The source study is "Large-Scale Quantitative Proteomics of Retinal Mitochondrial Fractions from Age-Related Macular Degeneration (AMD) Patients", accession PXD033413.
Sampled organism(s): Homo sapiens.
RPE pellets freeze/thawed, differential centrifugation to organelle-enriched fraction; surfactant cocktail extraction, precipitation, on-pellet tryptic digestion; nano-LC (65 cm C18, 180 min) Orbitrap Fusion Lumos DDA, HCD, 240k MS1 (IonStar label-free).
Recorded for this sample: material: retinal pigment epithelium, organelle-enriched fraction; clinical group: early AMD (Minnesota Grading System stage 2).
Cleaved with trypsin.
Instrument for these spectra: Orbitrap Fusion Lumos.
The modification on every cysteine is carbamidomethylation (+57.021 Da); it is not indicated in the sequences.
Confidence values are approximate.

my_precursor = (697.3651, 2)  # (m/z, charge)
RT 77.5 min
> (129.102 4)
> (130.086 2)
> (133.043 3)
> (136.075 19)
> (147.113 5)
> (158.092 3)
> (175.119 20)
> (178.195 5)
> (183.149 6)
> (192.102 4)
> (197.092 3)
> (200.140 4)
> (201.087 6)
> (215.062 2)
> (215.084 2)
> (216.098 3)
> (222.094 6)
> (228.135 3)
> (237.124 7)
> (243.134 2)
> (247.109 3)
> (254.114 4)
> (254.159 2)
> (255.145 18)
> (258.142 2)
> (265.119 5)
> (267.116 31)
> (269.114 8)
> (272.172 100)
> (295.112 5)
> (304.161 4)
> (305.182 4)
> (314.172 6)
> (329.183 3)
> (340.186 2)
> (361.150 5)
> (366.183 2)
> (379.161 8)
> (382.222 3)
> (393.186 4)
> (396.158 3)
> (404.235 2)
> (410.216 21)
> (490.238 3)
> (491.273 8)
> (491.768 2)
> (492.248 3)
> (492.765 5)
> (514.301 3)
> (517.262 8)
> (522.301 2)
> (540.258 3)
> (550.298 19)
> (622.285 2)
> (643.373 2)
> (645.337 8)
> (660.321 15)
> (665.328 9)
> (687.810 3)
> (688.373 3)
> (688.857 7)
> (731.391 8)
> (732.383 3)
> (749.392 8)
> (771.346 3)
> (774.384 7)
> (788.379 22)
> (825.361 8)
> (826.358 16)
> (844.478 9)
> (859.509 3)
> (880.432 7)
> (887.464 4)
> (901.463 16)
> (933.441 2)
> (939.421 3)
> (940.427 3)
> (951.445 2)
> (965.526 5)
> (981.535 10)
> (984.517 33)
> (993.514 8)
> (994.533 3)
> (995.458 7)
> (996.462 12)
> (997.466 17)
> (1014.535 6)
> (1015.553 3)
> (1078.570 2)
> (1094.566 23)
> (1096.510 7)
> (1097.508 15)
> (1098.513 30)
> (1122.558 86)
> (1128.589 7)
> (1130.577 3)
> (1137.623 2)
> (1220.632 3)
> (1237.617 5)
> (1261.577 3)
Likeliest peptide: VN[Ammonia-loss]GRPLEMIEPR
Confidence: medium, 70%
Competing matches: -
Ions assigned: [(158.092, "y1-NH3"), (175.119, "y1"), (197.092, "b2"), (243.134, "int LE"), (254.114, "b3"), (254.159, "y2-H2O"), (255.145, "y2-NH3"), (272.172, "y2"), (340.186, "int PLE"), (382.222, "a4"), (393.186, "b4-NH3"), (410.216, "b4"), (490.238, "b5-NH3"), (492.765, "y8++"), (514.301, "y4"), (645.337, "y5"), (688.857, "precursor-NH3++"), (749.392, "b7"), (774.384, "y6"), (880.432, "b8"), (887.464, "y7"), (965.526, "a9"), (984.517, "y8"), (993.514, "b9"), (1094.566, "a10"), (1122.558, "b10")]